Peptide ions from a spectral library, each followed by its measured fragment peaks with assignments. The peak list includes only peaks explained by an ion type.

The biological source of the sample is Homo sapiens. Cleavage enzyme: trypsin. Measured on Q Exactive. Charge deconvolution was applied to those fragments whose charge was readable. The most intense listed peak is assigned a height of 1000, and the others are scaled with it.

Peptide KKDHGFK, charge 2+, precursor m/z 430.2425
110.072 = 150 H immonium
129.103 = 1000 y1-H2O
130.087 = 193 y1-NH3
147.113 = 180 y1
488.265 = 111 y4
585.276 = 122 y5-H2O
603.291 = 188 y5
731.383 = 475 y6
Probability: 99%

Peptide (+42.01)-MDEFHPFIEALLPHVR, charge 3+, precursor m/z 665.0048
102.055 = 48 E immonium
104.053 = 162 M immonium
110.072 = 288 H immonium
120.081 = 88 F immonium
146.063 = 111 a1
174.058 = 111 b1
175.119 = 131 y1
206.126 = 35 y3^2
235.119 = 161 int(HP)
245.076 = 49 int(DE)
254.653 = 125 y4^2
274.187 = 25 y2
285.133 = 38 int(FH)
289.086 = 34 b2
334.186 = 20 int(PHV)
411.245 = 48 y3
491.270 = 81 y4-NH3
508.299 = 1000 y4
621.385 = 183 y5
702.249 = 165 b5
734.465 = 129 y6
799.305 = 30 b6
805.502 = 91 y7
934.542 = 40 y8
946.370 = 33 b7
1059.444 = 32 b8
1259.528 = 203 b10
Probability: 99%

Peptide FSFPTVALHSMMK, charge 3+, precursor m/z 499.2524
104.053 = 20 M immonium
110.072 = 65 H immonium
120.081 = 1000 F immonium
129.102 = 74 y1-H2O
130.086 = 36 y1-NH3
147.113 = 60 y1
171.113 = 85 int(VA)
173.128 = 39 int(TV-CO)
181.097 = 59 int(PT-H2O)
199.107 = 65 int(PT)
201.123 = 126 int(TV)
207.113 = 199 a2
217.097 = 33 b2-H2O
225.098 = 19 int(HS)
235.107 = 60 b2
251.149 = 20 int(LH)
278.153 = 33 y2
280.166 = 37 int(PTV-H2O)
298.176 = 27 int(PTV)
322.186 = 18 int(ALH)
369.213 = 20 int(PTVA)
372.197 = 17 y10^3
409.205 = 31 y7^2
496.226 = 68 y4
615.277 = 14 y5-H2O
633.282 = 83 y5
746.366 = 57 y6
817.404 = 137 y7
916.473 = 126 y8
1017.518 = 103 y9
1114.570 = 110 y10
Probability: 99%